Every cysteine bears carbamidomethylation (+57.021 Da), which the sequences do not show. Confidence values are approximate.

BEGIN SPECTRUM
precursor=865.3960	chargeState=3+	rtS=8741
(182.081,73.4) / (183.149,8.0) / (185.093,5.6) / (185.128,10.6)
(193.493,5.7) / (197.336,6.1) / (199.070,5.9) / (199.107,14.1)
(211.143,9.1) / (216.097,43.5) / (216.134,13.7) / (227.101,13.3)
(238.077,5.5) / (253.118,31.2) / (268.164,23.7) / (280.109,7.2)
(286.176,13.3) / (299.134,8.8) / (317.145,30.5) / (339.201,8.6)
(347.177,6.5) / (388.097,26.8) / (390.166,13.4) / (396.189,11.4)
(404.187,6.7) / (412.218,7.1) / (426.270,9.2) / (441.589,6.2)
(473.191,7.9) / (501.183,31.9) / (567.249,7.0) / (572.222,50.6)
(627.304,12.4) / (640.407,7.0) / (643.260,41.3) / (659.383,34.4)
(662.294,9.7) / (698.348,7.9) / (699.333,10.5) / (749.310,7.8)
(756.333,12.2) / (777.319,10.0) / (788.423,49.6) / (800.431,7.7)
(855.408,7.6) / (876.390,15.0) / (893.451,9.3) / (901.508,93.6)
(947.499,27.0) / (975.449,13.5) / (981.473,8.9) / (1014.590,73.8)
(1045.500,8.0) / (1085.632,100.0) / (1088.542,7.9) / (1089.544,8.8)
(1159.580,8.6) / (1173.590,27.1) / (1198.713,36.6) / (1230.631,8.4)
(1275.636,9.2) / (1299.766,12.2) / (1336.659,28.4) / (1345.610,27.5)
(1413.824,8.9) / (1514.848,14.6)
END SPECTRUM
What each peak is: 182.081 y1 | 253.118 y2 | 216.134 b2 | 426.270 b4 | 640.407 b6 | 800.431 b7 | 947.499 b8 | 1173.590 b10 | 1336.659 b11 | 199.107 b2-NH3
First choice: KSPLTICFPEYPGSNTYEDAAAY, probability 0.90
PTMs: only the fixed ones | Chemical formula: C117H168N26O39S | Theoretical neutral mass: 2593.1683 Da | Bonds covered: 9 of 22 | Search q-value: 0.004 | Protein: Guanine nucleotide-binding protein G(o) subunit alpha (Gnao1, P18872) | Species: Mus musculus | Precursor neutral mass: 2593.166 Da

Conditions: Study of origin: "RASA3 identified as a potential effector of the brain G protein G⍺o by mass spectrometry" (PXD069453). Species: Mus musculus. The sample: material: whole brain lysate immunoprecipitate; treatment: anti-Gαo IP, GTPγS; dose: 100 µM nucleotide; extract: gel plug in-gel tryptic digest. The peptides come from proteins digested with trypsin. MS instrument: Q Exactive Plus | fragmentation: HCD.